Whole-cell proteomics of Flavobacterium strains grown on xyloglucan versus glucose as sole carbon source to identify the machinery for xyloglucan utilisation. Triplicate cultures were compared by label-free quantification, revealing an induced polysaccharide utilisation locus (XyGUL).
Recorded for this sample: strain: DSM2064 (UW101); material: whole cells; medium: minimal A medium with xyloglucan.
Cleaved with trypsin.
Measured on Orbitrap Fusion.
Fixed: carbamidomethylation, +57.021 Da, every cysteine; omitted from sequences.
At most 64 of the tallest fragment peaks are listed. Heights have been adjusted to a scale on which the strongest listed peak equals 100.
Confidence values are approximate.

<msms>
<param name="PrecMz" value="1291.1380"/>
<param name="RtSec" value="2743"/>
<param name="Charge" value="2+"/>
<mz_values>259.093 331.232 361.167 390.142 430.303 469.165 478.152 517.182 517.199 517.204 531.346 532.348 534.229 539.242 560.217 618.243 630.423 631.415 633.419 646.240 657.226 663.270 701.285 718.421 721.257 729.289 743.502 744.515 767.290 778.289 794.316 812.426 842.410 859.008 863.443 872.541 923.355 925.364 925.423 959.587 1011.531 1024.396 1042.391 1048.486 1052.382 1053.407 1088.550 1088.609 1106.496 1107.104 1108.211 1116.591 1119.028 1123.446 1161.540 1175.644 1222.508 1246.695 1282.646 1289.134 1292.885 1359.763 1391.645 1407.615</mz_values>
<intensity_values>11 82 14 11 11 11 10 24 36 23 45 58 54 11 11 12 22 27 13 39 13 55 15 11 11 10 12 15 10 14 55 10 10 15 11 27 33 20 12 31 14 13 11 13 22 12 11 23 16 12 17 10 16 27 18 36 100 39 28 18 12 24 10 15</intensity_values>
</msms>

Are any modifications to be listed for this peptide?
Negative.

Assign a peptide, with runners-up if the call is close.
FGSNQEMEEAVLASESELVTVALK (very strong, 99%)

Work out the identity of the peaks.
{"331.232": "y3", "430.303": "y4", "531.346": "y5", "630.423": "y6", "743.502": "y7", "872.541": "y8", "959.587": "y9", "1088.609": "y10", "1175.644": "y11", "1246.695": "y12", "1359.763": "y13", "1088.550": "y20 2+", "534.229": "b5", "663.270": "b6", "794.316": "b7", "923.355": "b8", "1052.382": "b9", "1123.446": "b10", "1222.508": "b11", "517.204": "b5-NH3", "646.240": "b6-NH3", "1024.396": "a9", "1282.646": "parent-NH3 2+", "259.093": "internal EE"}

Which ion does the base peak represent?
m/z 1222.508 corresponds to b11, i.e. the first 11 residues (FGSNQEMEEAV), charge 1+.

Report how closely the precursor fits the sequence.
Error -0.6 ppm vs. calculated m/z 1291.1387.

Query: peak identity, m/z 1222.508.
The ion b11 accounts for m/z 1222.508: the first 11 residues (FGSNQEMEEAV), charge 1+.